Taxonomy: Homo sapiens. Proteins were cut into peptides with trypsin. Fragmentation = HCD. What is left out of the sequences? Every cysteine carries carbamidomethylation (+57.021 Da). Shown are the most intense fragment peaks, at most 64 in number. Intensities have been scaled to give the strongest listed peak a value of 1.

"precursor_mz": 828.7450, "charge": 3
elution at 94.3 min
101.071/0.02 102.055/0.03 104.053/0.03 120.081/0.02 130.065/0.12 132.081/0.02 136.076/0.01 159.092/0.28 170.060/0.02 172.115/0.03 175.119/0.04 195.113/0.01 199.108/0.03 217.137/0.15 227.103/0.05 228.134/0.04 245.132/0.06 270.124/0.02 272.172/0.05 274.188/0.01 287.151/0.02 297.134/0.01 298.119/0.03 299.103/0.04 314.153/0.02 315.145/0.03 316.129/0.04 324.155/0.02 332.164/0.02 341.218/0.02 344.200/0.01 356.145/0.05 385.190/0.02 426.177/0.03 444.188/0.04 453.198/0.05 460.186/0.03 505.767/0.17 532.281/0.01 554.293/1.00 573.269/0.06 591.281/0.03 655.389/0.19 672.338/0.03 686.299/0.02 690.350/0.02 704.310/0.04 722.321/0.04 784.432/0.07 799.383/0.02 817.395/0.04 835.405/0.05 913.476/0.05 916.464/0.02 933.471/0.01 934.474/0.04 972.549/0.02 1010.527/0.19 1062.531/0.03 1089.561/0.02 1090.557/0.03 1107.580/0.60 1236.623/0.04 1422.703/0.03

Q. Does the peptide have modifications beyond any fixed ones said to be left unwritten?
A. No modification to report.

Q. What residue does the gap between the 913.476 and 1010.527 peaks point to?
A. The difference is 97.051, which corresponds to proline (P), residue mass 97.053.

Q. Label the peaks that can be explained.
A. 101.071 imm. Q | 102.055 imm. E | 104.053 imm. M | 159.092 imm. W | 175.119 y1 | 195.113 internal PP | 199.108 internal EP-CO | 217.137 a2 | 227.103 internal EP | 228.134 internal VQ | 245.132 b2 | 274.188 y2 | 287.151 internal QW-CO | 298.119 internal WE-H2O | 314.153 b3-H2O | 315.145 internal QW | 316.129 internal WE | 324.155 internal EPP | 332.164 b3 | 341.218 internal LVQ | 344.200 internal MLV | 356.145 internal PEE | 385.190 b4-H2O | 426.177 internal QWE-H2O | 444.188 internal QWE | 453.198 internal EPPE | 505.767 y9++ | 554.293 y10++ | 573.269 b6-H2O | 591.281 b6 | 655.389 y6 | 704.310 b7-H2O | 722.321 b7 | 784.432 y7 | 817.395 b8-H2O | 835.405 b8 | 913.476 y8 | 916.464 b9-H2O | 934.474 b9 | 1010.527 y9 | 1062.531 b10 | 1089.561 y10-H2O | 1090.557 y10-NH3 | 1107.580 y10 | 1236.623 y11 | 1422.703 y12

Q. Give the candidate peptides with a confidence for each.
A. MLSASTMLVQWEPPEEPNGLVR (confidence 99%)

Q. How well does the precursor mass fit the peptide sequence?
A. The mass error is -2.3 ppm, as the calculated m/z is 828.7469.

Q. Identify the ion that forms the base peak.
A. The signal at m/z 554.293 corresponds to y10++, namely the last 10 residues (PPEEPNGLVR), charge 2+.

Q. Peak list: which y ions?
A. y1, y2, y6, y7, y8, y9, y10, y11 and y12.

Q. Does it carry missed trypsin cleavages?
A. No, none.